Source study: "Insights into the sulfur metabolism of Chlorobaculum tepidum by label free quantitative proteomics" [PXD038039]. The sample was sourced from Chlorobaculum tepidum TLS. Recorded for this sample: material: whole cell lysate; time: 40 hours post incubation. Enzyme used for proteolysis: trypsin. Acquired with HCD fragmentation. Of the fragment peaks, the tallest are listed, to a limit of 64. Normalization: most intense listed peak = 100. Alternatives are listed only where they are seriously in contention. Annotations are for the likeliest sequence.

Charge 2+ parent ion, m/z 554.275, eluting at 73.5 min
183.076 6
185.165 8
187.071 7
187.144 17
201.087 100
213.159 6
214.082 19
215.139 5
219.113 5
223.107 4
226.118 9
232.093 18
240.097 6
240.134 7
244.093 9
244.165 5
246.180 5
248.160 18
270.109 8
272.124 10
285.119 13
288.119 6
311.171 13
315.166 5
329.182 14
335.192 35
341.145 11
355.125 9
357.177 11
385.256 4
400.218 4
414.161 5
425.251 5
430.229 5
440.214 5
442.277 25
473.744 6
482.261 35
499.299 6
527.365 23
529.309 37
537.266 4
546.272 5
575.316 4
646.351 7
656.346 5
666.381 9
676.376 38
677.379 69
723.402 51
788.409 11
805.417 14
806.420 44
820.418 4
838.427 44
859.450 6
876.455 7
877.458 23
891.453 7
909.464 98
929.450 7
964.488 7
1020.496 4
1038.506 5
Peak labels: b(3)-H2O at 214.082 | b(3) at 232.093 | internal SAE-H2O at 270.109 | b(4)-H2O at 285.119 | internal SAE at 288.119 | y(3) at 385.256 | b(5)-H2O at 414.161 | y(4)-NH3 at 425.251 | y(4) at 442.277 | y(5) at 529.309 | y(6) at 676.376 | y(7) at 805.417 | y(8) at 876.455
Candidate sequences:
1) SGSAEFSGPLR, probability 0.99
Theoretical neutral mass: 1106.5356 Da
Explained intensity: 19%
Bonds covered: 6 of 10
Organism: Chlorobaculum tepidum
Neutral mass: 1106.535 Da